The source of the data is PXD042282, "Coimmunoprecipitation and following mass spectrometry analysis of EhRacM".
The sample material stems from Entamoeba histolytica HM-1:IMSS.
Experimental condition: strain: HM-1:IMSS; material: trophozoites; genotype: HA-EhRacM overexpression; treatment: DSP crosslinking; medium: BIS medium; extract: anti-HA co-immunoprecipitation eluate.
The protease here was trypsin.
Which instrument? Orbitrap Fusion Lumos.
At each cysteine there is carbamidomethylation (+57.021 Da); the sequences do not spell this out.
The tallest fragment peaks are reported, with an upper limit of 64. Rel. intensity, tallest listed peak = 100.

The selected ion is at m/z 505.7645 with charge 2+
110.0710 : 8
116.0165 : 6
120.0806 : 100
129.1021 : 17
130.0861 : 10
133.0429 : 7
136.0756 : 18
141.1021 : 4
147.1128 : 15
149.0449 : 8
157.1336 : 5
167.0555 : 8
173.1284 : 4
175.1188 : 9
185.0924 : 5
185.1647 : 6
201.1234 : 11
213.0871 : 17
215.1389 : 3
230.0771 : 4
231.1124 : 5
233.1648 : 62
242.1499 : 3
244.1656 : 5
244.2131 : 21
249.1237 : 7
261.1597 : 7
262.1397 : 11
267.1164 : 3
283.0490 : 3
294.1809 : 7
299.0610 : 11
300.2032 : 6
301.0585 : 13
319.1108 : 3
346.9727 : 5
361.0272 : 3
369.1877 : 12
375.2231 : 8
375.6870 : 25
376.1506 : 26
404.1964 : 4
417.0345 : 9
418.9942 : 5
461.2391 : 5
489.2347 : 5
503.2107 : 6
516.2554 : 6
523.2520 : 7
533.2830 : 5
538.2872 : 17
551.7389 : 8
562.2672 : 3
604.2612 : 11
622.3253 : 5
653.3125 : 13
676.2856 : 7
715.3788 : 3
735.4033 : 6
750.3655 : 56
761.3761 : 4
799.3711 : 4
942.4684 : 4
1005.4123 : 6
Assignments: [(147.1128, "y1"), (262.1397, "y2"), (375.2231, "y3"), (538.2872, "y4"), (653.3125, "y5"), (750.3655, "y6"), (375.6870, "y6^2"), (261.1597, "b2"), (129.1021, "y1-H2O"), (130.0861, "y1-NH3"), (233.1648, "a2"), (185.0924, "PD-CO internal"), (213.0871, "PD internal"), (376.1506, "PDY internal"), (489.2347, "PDYL internal"), (604.2612, "PDYLD internal"), (120.0806, "Imm-F"), (136.0756, "Imm-Y")]
Proposed peptide: LFPDYLDK, 0.99
Mods: none
Formula: C49H71N9O14
Theoretical neutral mass: 1009.5120 Da
Precursor error: +2.4 ppm
Backbone bonds with an ion: 6 of 7
Protein: Uncharacterized protein (EHI_155650, C4LWB6)
Residues: 82-89
Taxon: Entamoeba histolytica
Neutral mass: 1009.514 Da
Residues whose order the peaks leave open: L1-F2